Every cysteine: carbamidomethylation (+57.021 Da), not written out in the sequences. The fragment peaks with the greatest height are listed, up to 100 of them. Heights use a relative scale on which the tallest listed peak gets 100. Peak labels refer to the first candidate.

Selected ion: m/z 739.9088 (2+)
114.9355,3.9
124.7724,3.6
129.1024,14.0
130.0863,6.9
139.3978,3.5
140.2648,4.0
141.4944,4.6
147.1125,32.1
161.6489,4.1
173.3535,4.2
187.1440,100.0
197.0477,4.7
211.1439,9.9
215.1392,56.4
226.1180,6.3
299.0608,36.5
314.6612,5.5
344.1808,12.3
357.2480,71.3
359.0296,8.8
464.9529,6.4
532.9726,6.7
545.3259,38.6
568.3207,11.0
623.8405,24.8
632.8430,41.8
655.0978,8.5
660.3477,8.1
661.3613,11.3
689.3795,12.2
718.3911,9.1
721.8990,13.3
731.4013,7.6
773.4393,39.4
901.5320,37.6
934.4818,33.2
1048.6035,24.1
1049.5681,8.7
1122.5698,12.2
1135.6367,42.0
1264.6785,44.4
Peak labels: {"y1": 147.1125, "y3": 357.2480, "y5": 545.3259, "y6": 660.3477, "y7": 773.4393, "y8": 901.5320, "y9": 1048.6035, "y10": 1135.6367, "y10²⁺": 568.3207, "y11": 1264.6785, "y11²⁺": 632.8430, "y12²⁺": 689.3795, "b2": 215.1392, "b3": 344.1808, "b8": 934.4818, "b10": 1122.5698, "y1-H2O": 129.1024, "y1-NH3": 130.0863, "y11-H2O²⁺": 623.8405, "a2": 187.1440, "precursor-NH3²⁺": 731.4013, "int. PL": 211.1439}
Ranked matches:
1. TLESFKLDSTPLK (near certain)
Mods: none
Calculated mass: 1477.8028 Da
Error: +0.2 ppm
Explained intensity: 82%
Bond coverage: 10 of 12
Protein: Katanin p60 ATPase-containing subunit A1 (KATNA1, O75449)
Protein's organism: Homo sapiens
Precursor neutral mass: 1477.803 Da
Residues whose order the peaks leave open: S9-T10, P11-L12

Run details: Source species: Homo sapiens. Digest: trypsin. Ion dissociation was performed by HCD.